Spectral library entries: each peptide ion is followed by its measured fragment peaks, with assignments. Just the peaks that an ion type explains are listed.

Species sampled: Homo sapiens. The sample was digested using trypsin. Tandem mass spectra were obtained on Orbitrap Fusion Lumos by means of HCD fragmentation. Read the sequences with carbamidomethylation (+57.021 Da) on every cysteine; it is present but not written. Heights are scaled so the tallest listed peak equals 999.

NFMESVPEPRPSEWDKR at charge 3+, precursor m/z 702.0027
<peaks>
169.134 <72> [internal VP-CO]
175.119 <222> [y(1)]
197.128 <62> [internal VP]
234.124 <844> [a(2)]
261.090 <54> [internal ME]
262.119 <299> [b(2)]
303.214 <894> [y(2)]
376.132 <57> [b(3)-NH3]
393.159 <202> [b(3)]
577.291 <82> [y(9)-NH3++]
585.805 <431> [y(9)++]
698.853 <673> [y(11)++]
748.387 <143> [y(12)++]
791.901 <501> [y(13)++]
847.423 <109> [y(14)-H2O++]
856.423 <693> [y(14)++]
913.434 <75> [y(15)-NH3++]
917.444 <63> [y(7)]
921.943 <999> [y(15)++]
</peaks>
Probability correct: 99%

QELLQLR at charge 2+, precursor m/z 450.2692
<peaks>
101.071 <66> [a(1)]
158.093 <62> [y(1)-NH3]
175.119 <295> [y(1)]
199.181 <87> [internal LL-CO]
227.176 <34> [internal LL]
230.114 <108> [a(2)]
240.099 <251> [b(2)-H2O]
241.082 <102> [b(2)-NH3]
242.151 <131> [internal LQ]
258.109 <81> [b(2)]
271.178 <65> [y(2)-NH3]
288.204 <284> [y(2)]
353.184 <87> [b(3)-H2O]
354.168 <119> [b(3)-NH3]
355.235 <38> [internal LLQ]
371.195 <41> [b(3)]
398.252 <50> [y(3)-H2O]
399.237 <129> [y(3)-NH3]
416.263 <710> [y(3)]
441.266 <999> [prec-H2O++]
466.267 <44> [b(4)-H2O]
512.321 <75> [y(4)-NH3]
529.348 <753> [y(4)]
594.326 <75> [b(5)-H2O]
642.432 <865> [y(5)]
753.462 <29> [y(6)-H2O]
771.475 <164> [y(6)]
</peaks>
Probability correct: 99%

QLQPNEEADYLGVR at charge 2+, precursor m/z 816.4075
<peaks>
136.076 <27> [Y immonium]
175.119 <115> [y(1)]
212.103 <53> [internal PN]
214.155 <149> [a(2)]
224.139 <102> [b(2)-H2O]
225.123 <80> [b(2)-NH3]
242.150 <144> [b(2)]
244.093 <37> [internal NE]
274.188 <26> [y(2)]
323.136 <25> [internal PNE-H2O]
331.210 <57> [y(3)]
341.146 <43> [internal PNE]
352.199 <128> [b(3)-H2O]
353.183 <91> [b(3)-NH3]
370.209 <141> [b(3)]
444.293 <32> [y(4)]
470.187 <25> [internal PNEE]
607.358 <169> [y(5)]
631.806 <87> [y(11)++]
686.831 <114> [y(12)-H2O++]
705.358 <27> [y(6)-NH3]
722.383 <51> [y(6)]
776.395 <27> [y(7)-NH3]
793.420 <127> [y(7)]
807.401 <98> [prec-H2O++]
807.902 <128> [prec-H2O++ 13C]
922.463 <119> [y(8)]
1051.509 <83> [y(9)]
1148.524 <25> [y(10)-NH3]
1165.553 <83> [y(10)]
1244.595 <22> [y(11)-H2O]
1245.585 <43> [y(11)-NH3]
1262.602 <999> [y(11)]
1373.637 <83> [y(12)-NH3]
1390.656 <77> [y(12)]
</peaks>
Probability correct: 99%